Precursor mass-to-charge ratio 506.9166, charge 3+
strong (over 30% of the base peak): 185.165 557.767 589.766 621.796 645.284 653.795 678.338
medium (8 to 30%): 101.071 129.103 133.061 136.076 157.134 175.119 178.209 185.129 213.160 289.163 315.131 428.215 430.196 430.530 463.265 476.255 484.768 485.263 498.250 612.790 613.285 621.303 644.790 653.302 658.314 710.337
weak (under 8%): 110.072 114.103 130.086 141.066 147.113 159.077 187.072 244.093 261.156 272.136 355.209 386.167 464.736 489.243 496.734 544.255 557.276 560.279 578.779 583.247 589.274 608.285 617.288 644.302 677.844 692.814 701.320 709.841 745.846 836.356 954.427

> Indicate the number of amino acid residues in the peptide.
It contains 13 residues.

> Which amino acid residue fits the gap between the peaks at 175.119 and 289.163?
Spacing 114.044 -> asparagine (N), residue mass 114.043.

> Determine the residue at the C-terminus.
R, that is, arginine.

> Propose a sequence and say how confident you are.
VLQGEREM[Oxidation]AAQ[Deamidated]NR
Certainty: probable, 95%
Other possibilities: VLQGEREM[Oxidation]AAQN[Deamidated]R [unlikely, 5%]
Too few site-determining ions to place the modification firmly.

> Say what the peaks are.
- 101.071: immonium Q
- 175.119: y1
- 185.165: a2
- 213.160: b2
- 272.136: y2-NH3
- 289.163: y2
- 315.131: internal QGE
- 386.167: internal AAQ[Deamidated]N
- 428.215: internal LQGE
- 464.736: y8-CH4SO(2+)
- 489.243: y4
- 496.734: y8(2+)
- 557.767: y10-CH4SO(2+)
- 560.279: y5
- 589.766: y10(2+)
- 621.796: y11-CH4SO(2+)
- 644.790: y11-H2O(2+)
- 645.284: y11-NH3(2+)
- 653.795: y11(2+)
- 678.338: y12-CH4SO(2+)
- 710.337: y12(2+)
- 836.356: y7

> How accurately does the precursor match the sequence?
From the calculated m/z, 506.9158, an error of +1.5 ppm follows.